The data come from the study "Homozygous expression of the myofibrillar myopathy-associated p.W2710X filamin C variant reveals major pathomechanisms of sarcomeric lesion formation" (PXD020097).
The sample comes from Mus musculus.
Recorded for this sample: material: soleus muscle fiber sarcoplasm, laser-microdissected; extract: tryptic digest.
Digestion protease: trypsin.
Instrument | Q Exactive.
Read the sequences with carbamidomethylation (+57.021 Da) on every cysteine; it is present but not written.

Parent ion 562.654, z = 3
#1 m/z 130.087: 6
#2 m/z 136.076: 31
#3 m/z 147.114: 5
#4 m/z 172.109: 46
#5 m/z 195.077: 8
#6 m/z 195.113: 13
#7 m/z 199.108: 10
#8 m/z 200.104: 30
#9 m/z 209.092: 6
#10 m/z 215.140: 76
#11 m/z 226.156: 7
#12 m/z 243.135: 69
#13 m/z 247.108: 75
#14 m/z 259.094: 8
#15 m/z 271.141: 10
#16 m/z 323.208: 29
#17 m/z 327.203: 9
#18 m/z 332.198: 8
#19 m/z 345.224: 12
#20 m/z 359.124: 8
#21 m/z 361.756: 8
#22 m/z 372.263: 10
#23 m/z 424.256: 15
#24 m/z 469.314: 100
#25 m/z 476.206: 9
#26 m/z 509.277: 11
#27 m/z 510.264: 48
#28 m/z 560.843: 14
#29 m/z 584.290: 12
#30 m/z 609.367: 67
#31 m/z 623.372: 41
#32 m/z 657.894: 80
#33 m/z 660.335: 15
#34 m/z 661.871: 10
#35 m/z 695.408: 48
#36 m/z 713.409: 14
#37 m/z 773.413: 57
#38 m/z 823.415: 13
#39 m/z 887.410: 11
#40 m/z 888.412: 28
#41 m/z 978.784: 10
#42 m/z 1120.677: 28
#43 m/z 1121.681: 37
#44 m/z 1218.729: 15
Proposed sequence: IEEPPPTKVPEPPKK - 0.99
Modified residues: none
Formula: C78H128N18O23
Calculated monoisotopic mass: 1684.9400 Da
Explained intensity: 55%
Backbone bonds with an ion: 8 of 14
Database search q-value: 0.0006
Order not shown by the fragments: I1-E2, P6-V9, P10-E11, P13-K14
Peak labels: 147.114: y1 | 372.263: y3 | 469.314: y4 | 695.408: y6 | 1120.677: y10 | 560.843: y10 2+ | 609.367: y11 2+ | 657.894: y12 2+ | 243.135: b2 | 130.087: y1-NH3 | 713.409: y13-H2O 2+ | 215.140: a2 | 195.113: int PP | 199.108: int PT | 226.156: int PK | 259.094: int EE | 323.208: int PPK | 327.203: int PTK | 424.256: int PPTK | 1121.681: y10 isotope